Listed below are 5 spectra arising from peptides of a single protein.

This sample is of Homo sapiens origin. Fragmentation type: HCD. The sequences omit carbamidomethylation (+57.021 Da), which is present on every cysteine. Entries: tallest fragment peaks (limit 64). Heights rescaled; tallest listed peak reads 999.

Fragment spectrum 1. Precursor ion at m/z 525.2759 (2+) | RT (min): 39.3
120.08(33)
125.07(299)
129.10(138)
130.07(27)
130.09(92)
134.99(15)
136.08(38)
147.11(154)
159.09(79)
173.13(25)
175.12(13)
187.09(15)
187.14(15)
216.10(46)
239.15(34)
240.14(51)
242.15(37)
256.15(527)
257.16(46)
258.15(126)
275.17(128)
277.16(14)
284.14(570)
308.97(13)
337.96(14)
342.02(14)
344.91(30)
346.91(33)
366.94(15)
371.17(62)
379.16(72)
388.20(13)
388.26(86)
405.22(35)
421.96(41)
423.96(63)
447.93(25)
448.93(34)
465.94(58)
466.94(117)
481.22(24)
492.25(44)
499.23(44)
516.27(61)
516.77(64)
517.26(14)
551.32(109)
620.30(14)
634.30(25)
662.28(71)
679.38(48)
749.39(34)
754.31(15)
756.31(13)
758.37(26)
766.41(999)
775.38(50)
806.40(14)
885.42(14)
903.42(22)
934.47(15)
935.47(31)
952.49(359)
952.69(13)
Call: PWSQYLQK, very high, 99%
Identified fragments: 129.10 = y1-H2O+ | 130.09 = y1-NH3+ | 136.08 = Imm-Y | 147.11 = y1+ | 159.09 = Imm-W | 216.10 = internal SQ | 242.15 = internal LQ | 256.15 = a2+ | 257.16 = y2-H2O+ | 258.15 = y2-NH3+ | 275.17 = y2+ | 277.16 = internal YL | 284.14 = b2+ | 371.17 = b3+ | 379.16 = internal SQY | 388.26 = y3+ | 481.22 = b4-H2O+ | 492.25 = internal SQYL | 499.23 = b4+ | 516.27 = precursor-H2O++ | 516.77 = precursor-H2O++ iso1 | 551.32 = y4+ | 679.38 = y5+ | 749.39 = y6-NH3+ | 766.41 = y6+ | 775.38 = b6+ | 885.42 = b7-H2O+ | 934.47 = y7-H2O+ | 935.47 = y7-NH3+ | 952.49 = y7+

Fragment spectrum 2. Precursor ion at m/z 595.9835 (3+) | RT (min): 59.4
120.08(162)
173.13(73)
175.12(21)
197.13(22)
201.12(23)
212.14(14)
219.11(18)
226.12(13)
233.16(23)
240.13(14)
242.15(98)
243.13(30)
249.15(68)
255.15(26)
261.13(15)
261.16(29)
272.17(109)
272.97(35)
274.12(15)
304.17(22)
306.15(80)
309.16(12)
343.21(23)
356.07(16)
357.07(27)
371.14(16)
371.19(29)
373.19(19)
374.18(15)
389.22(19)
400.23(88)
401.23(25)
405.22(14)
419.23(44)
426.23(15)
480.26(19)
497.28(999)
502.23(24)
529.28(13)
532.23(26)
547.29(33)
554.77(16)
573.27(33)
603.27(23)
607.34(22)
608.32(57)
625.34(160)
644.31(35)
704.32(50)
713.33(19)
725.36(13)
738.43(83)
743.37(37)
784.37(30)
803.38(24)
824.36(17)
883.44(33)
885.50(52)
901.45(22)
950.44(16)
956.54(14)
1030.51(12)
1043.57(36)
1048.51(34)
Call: GALEMAAVSAFLQPGAPR, very high, 99%
Identified fragments: 120.08 = Imm-F | 175.12 = y1+ | 219.11 = internal AF | 226.12 = internal QP | 233.16 = internal FL-CO | 242.15 = b3+ | 243.13 = internal LE | 249.15 = y5++ | 255.15 = y2-NH3+ | 261.16 = internal FL | 272.17 = y2+ | 274.12 = internal MAA | 306.15 = internal SAF | 343.21 = y3+ | 371.19 = b4+ | 373.19 = internal MAAV | 374.18 = internal LEM | 389.22 = internal FLQ | 400.23 = y4+ | 405.22 = internal VSAF | 419.23 = internal SAFL | 480.26 = y5-NH3+ | 497.28 = y5+ | 502.23 = b5+ | 573.27 = b6+ | 607.34 = y12++ | 608.32 = y6-NH3+ | 625.34 = y6+ | 644.31 = b7+ | 725.36 = b8-H2O+ | 738.43 = y7+ | 743.37 = b8+ | 883.44 = b10-H2O+ | 885.50 = y8+ | 901.45 = b10+ | 956.54 = y9+ | 1030.51 = b11-H2O+ | 1043.57 = y10+ | 1048.51 = b11+

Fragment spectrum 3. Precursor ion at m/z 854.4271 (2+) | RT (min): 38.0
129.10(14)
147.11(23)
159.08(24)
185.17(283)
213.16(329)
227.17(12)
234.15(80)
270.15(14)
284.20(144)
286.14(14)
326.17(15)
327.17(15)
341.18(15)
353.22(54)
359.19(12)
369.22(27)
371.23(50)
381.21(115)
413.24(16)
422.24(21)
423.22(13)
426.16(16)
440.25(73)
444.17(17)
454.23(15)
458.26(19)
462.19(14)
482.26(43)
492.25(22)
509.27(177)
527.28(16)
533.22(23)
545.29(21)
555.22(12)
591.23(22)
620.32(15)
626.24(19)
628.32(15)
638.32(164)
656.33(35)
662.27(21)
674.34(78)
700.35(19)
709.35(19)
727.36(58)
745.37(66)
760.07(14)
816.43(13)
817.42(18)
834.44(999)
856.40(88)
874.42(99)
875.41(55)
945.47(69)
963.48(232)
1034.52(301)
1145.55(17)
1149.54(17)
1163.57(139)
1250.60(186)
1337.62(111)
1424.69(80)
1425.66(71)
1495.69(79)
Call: LVASSSEAEPVEQFSK, very high, 99%
Identified fragments: 129.10 = y1-H2O+ | 147.11 = y1+ | 159.08 = internal AS | 185.17 = a2+ | 213.16 = b2+ | 234.15 = y2+ | 284.20 = b3+ | 326.17 = internal EPV | 353.22 = b4-H2O+ | 371.23 = b4+ | 381.21 = y3+ | 440.25 = b5-H2O+ | 454.23 = internal PVEQ | 458.26 = b5+ | 492.25 = y4-NH3+ | 509.27 = y4+ | 527.28 = b6-H2O+ | 545.29 = b6+ | 620.32 = y5-H2O+ | 638.32 = y5+ | 656.33 = b7-H2O+ | 674.34 = b7+ | 727.36 = b8-H2O+ | 745.37 = b8+ | 816.43 = y7-H2O+ | 817.42 = y7-NH3+ | 834.44 = y7+ | 856.40 = b9-H2O+ | 874.42 = b9+ | 945.47 = y8-H2O+ | 963.48 = y8+ | 1034.52 = y9+ | 1145.55 = y10-H2O+ | 1163.57 = y10+ | 1250.60 = y11+ | 1337.62 = y12+ | 1495.69 = y14+

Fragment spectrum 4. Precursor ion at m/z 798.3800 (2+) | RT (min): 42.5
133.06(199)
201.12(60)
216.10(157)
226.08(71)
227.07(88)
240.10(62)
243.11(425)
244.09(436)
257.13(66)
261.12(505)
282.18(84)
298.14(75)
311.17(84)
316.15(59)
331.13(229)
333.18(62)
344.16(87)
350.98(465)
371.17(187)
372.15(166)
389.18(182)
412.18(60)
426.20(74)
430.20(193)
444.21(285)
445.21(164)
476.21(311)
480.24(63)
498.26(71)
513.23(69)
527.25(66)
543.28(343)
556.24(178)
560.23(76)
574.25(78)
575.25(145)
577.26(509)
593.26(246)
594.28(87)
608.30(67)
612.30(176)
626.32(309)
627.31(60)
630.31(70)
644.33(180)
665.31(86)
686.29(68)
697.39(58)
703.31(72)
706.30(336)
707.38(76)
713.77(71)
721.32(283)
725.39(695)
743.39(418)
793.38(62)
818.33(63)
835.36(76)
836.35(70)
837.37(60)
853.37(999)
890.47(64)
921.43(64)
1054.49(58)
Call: LSDQVTVFETSQQN, very high, 99%
Identified fragments: 133.06 = y1+ | 201.12 = b2+ | 216.10 = internal SQ | 243.11 = y2-H2O+ | 244.09 = y2-NH3+ | 257.13 = internal QQ | 261.12 = y2+ | 298.14 = b3-H2O+ | 316.15 = b3+ | 331.13 = internal SDQ | 344.16 = internal SQQ | 371.17 = y3-H2O+ | 372.15 = y3-NH3+ | 389.18 = y3+ | 426.20 = b4-H2O+ | 430.20 = internal SDQV | 444.21 = b4+ | 445.21 = internal TSQQ | 476.21 = y4+ | 543.28 = b5+ | 560.23 = y5-NH3+ | 577.26 = y5+ | 626.32 = b6-H2O+ | 644.33 = b6+ | 706.30 = y6+ | 725.39 = b7-H2O+ | 743.39 = b7+ | 835.36 = y7-H2O+ | 836.35 = y7-NH3+ | 853.37 = y7+

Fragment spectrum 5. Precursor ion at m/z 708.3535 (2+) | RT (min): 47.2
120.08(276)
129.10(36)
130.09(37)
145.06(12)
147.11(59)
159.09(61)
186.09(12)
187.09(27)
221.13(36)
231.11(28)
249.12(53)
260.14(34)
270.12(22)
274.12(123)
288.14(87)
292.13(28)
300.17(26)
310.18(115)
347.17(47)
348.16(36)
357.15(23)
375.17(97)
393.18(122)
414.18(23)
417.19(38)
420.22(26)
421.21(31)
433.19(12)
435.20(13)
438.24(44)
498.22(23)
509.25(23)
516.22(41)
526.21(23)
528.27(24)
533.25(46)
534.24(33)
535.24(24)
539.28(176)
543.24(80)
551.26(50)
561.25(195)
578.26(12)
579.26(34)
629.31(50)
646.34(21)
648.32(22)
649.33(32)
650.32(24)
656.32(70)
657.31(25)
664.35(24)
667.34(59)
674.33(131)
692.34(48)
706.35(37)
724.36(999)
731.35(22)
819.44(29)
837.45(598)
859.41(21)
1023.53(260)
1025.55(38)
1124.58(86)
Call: GSFTWLGQTQYK, very high, 99%
Identified fragments: 120.08 = Imm-F | 129.10 = y1-H2O+ | 130.09 = y1-NH3+ | 145.06 = b2+ | 147.11 = y1+ | 159.09 = Imm-W | 186.09 = internal GQ | 221.13 = internal FT-CO | 231.11 = internal FT-H2O | 249.12 = internal FT | 260.14 = internal TW-CO | 270.12 = internal TW-H2O | 274.12 = b3-H2O+ | 288.14 = internal TW | 292.13 = b3+ | 300.17 = internal WL | 310.18 = y2+ | 375.17 = b4-H2O+ | 393.18 = b4+ | 417.19 = internal FTW-H2O | 420.22 = y3-H2O+ | 421.21 = y3-NH3+ | 435.20 = internal FTW | 438.24 = y3+ | 539.28 = y4+ | 551.26 = a5+ | 561.25 = b5-H2O+ | 579.26 = b5+ | 649.33 = y5-H2O+ | 664.35 = a6+ | 667.34 = y5+ | 674.33 = b6-H2O+ | 692.34 = b6+ | 706.35 = y6-H2O+ | 724.36 = y6+ | 731.35 = b7-H2O+ | 819.44 = y7-H2O+ | 837.45 = y7+ | 859.41 = b8-H2O+ | 1023.53 = y8+ | 1124.58 = y9+

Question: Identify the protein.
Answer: Trafficking protein particle complex subunit 8 (TRAPPC8, Q9Y2L5).

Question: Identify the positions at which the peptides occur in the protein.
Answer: LVASSSEAEPVEQFSK (150-165), PWSQYLQK (244-251), GALEMAAVSAFLQPGAPR (461-478), GSFTWLGQTQYK (1366-1377), LSDQVTVFETSQQN (1411-1424).

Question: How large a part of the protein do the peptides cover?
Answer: 5% of the protein: 68 of 1435 residues.